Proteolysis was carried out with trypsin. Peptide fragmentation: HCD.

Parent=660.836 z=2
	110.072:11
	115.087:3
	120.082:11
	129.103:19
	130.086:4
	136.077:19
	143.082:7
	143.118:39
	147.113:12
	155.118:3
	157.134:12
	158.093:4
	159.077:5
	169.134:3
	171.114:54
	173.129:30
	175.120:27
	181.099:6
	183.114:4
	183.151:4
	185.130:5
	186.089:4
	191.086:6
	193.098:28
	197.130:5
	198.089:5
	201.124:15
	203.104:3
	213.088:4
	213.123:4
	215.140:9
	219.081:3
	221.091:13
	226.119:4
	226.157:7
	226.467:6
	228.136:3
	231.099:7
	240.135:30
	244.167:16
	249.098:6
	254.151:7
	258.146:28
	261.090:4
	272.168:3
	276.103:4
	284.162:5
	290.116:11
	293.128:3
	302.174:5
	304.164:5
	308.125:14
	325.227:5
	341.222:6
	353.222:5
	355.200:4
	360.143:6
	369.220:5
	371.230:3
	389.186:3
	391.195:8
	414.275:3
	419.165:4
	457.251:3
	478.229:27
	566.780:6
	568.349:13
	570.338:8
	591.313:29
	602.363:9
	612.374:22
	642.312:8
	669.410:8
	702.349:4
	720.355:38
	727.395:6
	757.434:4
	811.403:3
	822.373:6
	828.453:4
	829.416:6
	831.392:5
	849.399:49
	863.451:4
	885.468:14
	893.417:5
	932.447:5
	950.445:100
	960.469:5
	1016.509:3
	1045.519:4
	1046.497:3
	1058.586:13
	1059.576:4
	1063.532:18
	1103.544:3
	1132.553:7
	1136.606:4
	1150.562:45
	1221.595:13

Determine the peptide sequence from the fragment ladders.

Precursor record: m/z 660.836 | charge 2+ | neutral mass 1319.657 Da.

From a start of water plus a proton (19.018), the y ions read from the C-terminal end:
y1 175.120: +156.102 = R
y2 304.164: +129.044 = E
y3 391.195: +87.031 = S
y4 478.229: +87.034 = S
y5 591.313: +113.084 = L/I
y6 720.355: +129.042 = E
y7 849.399: +129.044 = E
y8 950.445: +101.046 = T
y9 1063.532: +113.087 = L/I
y10 1150.562: +87.030 = S
y11 1221.595: +71.033 = A
From the last y ion to the whole peptide (MH+): 99.07 = V

b ions in order from the N-terminus, measured from a proton (1.007):
b2 171.114: +170.107 = a gap, perhaps A + V, or G + L/I
b3 258.146: +87.032 = S
b4 371.230: +113.084 = L/I

Peptide: VASLTEELSSER | calculated mass: 1319.657 Da. These steps cannot tell L from I.

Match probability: 99%
What each peak is: 175.120 -> y(1), 304.164 -> y(2), 391.195 -> y(3), 478.229 -> y(4), 591.313 -> y(5), 720.355 -> y(6), 849.399 -> y(7), 950.445 -> y(8), 1063.532 -> y(9), 1150.562 -> y(10), 1221.595 -> y(11), 171.114 -> b(2), 258.146 -> b(3), 371.230 -> b(4), 158.093 -> y(1)-NH3, 702.349 -> y(6)-H2O, 831.392 -> y(7)-H2O, 1045.519 -> y(9)-H2O, 1046.497 -> y(9)-NH3, 1132.553 -> y(10)-H2O, 566.780 -> y(10)-H2O 2+, 240.135 -> b(3)-H2O, 353.222 -> b(4)-H2O, 143.118 -> a(2), 159.077 -> int(AS), 173.129 -> int(SL-CO), 183.114 -> int(SL-H2O), 197.130 -> int(LT-H2O), 201.124 -> int(SL), 203.104 -> int(TE-CO), 213.088 -> int(TE-H2O), 215.140 -> int(LT), 231.099 -> int(TE), 284.162 -> int(SLT-H2O), 302.174 -> int(SLT), 360.143 -> int(TEE)